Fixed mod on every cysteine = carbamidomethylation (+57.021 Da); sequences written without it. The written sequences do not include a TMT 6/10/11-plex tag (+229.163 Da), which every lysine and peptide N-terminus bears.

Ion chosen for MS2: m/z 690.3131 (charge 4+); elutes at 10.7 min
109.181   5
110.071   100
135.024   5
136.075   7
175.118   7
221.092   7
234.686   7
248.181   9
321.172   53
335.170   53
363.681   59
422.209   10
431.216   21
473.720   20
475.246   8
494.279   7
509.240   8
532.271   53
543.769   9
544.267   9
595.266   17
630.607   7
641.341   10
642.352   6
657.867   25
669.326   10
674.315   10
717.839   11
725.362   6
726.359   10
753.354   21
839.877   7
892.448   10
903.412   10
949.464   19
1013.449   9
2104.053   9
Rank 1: GMGGHGYGAGDAGSGFHGGGHFVHM[+15.9949]R (probable)
Modifications: oxidation on M25
Chemical formula: C115[13C]4H169N38[15N]O34S2
Calculated mass: 2757.2240 Da
Intensity explained: 60%
Bond coverage: 8 of 25
Fragment ions:
y1 175.118
b3 475.246
b4 532.271
b5 669.326
b5^2+ 335.170
b6 726.359
b6^2+ 363.681
b8^2+ 473.720
b9^2+ 509.240
b11^2+ 595.266
y4-CH4SO 494.279
y8-CH4SO 892.448
a5 641.341
parent-CH4SO^4+ 674.315
int. GY 221.092
imm(H) 110.071
imm(Y) 136.075

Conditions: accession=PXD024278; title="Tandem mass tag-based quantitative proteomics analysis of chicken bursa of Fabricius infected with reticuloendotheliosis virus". The sample is from Gallus gallus. Sample conditions: strain: specific-pathogen-free chicken; material: bursa of Fabricius; fraction: 5. Protease: trypsin. Fragmentation was carried out by HCD, with Q Exactive Plus as the instrument.